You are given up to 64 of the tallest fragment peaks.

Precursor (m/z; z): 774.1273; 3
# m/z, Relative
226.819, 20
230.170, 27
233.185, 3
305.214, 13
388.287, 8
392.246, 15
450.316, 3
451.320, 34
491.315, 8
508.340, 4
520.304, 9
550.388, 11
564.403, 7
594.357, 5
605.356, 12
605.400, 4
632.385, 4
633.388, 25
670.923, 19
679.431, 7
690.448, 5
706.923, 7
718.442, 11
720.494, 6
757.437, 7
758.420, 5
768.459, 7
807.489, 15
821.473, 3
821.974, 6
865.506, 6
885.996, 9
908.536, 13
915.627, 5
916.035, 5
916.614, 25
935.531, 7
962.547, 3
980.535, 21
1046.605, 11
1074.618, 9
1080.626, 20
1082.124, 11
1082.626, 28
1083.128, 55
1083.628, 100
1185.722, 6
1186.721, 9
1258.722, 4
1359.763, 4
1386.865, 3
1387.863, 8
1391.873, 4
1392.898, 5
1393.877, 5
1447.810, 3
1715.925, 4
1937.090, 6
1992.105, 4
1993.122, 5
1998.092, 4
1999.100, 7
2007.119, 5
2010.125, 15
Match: (tmtpro)-SVNIFDK(tmtpro)TGAEVK(tmtpro)
Certainty: confident, 99%
Mods: a TMTpro tag on the N-terminus, a TMTpro tag on K7 and a TMTpro tag on K13
Precursor error: -0.8 ppm
Cleavages seen: 11 of 12
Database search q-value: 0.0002
Measured neutral mass: 2319.360 Da
Order not fixed by the main ion series: G9-A10
Marked peaks: 305.21 intact tag, 392.25 b1, 451.32 y1, 491.32 b2, 550.39 y2, 605.36 b3, 670.92 y7++, 679.43 y3, 690.45 a4, 706.92 b7++, 718.44 b4, 768.46 precursor-NH3+++, 807.49 y5, 821.47 b10++, 821.97 b10++ iso1, 865.51 b5, 886.00 b11++, 908.54 y6, 935.53 b12++, 980.54 b6
Apparently also in the isolation window: (tmtpro)-SAGIPVGVIK(tmtpro) [z=2] - 520.30 b3, 564.40 y2, 633.39 b4, 720.49 y4, 916.61 y6

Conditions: Peptides were produced with trypsin as the protease. Instrument for these spectra: Orbitrap Fusion Lumos.